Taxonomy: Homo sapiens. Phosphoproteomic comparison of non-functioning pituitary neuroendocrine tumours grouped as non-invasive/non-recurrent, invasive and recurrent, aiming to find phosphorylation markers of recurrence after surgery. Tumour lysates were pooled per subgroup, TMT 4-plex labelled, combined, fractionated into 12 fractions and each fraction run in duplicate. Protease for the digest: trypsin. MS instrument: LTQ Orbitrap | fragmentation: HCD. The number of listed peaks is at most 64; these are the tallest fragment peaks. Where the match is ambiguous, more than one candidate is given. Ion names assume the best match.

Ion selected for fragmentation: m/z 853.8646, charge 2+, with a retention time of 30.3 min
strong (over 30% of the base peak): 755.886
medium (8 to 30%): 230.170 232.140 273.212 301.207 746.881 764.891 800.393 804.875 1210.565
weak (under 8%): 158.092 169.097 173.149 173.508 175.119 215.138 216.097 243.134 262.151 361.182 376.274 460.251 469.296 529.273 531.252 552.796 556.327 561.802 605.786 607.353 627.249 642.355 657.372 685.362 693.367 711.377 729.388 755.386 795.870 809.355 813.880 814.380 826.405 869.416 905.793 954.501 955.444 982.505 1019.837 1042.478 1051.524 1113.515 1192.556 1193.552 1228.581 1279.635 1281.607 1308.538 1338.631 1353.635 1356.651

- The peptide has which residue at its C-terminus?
  Arginine [R].

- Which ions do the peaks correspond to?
  y1	175.119
y2	232.140
y3	361.182
y4	460.251
y5	627.249
b1	301.207
b3	469.296
b4	556.327
b6	800.393
y1-NH3	158.092
y5-H3PO4	529.273
y6-H3PO4	642.355
y7-H3PO4	809.355
y12-H3PO4	1308.538
b7-H3PO4	869.416
b8-H3PO4	982.505
a1	273.212
parent-H3PO4^2	804.875
cleaved tag	230.170

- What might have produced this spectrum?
  [TMT6plex]-APASEDS[Phospho]LS[Phospho]VEGR
ID confidence: 99%
Alternative assignments: none

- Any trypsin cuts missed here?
  No site was missed.

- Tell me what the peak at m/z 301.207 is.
  The ion b1 gives the peak at m/z 301.207; it corresponds to the first residue (A), charge 1+.

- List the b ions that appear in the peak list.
  b1, b3, b4 and b6.

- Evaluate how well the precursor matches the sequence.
  Using the theoretical m/z of 853.8655, one obtains an error of -1.0 ppm.